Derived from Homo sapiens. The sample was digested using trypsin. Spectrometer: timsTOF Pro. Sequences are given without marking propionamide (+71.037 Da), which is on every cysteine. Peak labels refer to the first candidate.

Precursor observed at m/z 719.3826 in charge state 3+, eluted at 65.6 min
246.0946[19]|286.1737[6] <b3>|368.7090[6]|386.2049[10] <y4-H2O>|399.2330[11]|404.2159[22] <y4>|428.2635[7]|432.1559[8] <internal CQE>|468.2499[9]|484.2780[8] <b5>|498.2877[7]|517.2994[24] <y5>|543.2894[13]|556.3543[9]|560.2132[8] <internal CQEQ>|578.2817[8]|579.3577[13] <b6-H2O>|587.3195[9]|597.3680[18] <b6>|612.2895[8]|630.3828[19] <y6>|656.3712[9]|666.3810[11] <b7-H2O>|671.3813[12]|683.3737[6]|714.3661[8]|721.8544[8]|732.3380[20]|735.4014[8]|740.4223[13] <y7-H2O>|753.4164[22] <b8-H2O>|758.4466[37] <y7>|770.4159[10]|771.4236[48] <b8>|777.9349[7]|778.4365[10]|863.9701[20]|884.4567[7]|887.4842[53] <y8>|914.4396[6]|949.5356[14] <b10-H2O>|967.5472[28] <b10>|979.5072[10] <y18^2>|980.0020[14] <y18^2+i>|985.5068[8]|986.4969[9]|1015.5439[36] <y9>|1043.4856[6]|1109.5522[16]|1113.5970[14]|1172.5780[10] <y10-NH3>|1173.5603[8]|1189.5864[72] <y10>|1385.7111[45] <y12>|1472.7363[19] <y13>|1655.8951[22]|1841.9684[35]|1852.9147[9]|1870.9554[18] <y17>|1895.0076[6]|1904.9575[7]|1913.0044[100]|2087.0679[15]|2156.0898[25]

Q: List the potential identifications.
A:
1) VVSPTISSPVCQEQLIEAGK 0.99

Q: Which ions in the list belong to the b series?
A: b3, b5, b6, b8 and b10.

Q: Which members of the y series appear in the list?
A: y4, y5, y6, y7, y8, y9, y10, y12, y13, y17 and y18.

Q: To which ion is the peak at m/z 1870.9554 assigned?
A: mz=1870.9554; ion=y17; description=the last 17 residues (PTISSPVCQEQLIEAGK), charge 1+

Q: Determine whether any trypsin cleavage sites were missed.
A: Zero missed sites.